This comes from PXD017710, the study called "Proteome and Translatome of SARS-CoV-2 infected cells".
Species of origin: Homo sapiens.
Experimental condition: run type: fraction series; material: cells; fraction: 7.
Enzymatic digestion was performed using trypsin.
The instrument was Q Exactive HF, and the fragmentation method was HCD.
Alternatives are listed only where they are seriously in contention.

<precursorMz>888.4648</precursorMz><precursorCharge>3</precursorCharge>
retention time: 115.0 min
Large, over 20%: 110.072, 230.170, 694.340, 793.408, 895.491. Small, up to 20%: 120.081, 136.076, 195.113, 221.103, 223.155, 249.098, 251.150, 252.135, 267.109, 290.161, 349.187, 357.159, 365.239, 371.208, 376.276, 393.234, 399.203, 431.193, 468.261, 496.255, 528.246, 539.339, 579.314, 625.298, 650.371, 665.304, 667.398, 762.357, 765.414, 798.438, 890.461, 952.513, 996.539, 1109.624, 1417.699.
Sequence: [+229.1629]-YWDVPPPGFEHITPMQYK[+229.1629] 99%
Modified residues: a TMT 6/10/11-plex tag on the N-terminus and a TMT 6/10/11-plex tag on K18
Calculated mass: 2662.3660 Da
Precursor error: +2.5 ppm
Share of listed intensity explained: 94%
Bonds covered: 13 of 17
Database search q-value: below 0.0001
Organism: Homo sapiens
Order not fixed by the main ion series: P6-E10
Peak assignments: immonium H 110.07; immonium F 120.08; immonium Y 136.08; internal PP 195.11; internal HI-CO 223.16; cleaved tag 230.17; internal EH-H2O 249.10; internal HI 251.15; internal PPG 252.14; internal EH 267.11; internal PPPG 349.19; internal PMQ 357.16; a1 365.24; y1 376.28; b1 393.23; internal PPGF 399.20; internal PGFE 431.19; internal PPPGF 496.26; internal PPGFE 528.25; y2 539.34; b2 579.31; internal PPPGFE 625.30; y3-NH3 650.37; internal PPGFEH 665.30; y3 667.40; b3 694.34; a4 765.41; b4 793.41; y4 798.44; b5 890.46; y5 895.49; y6 996.54; y7 1109.62; b10 1417.70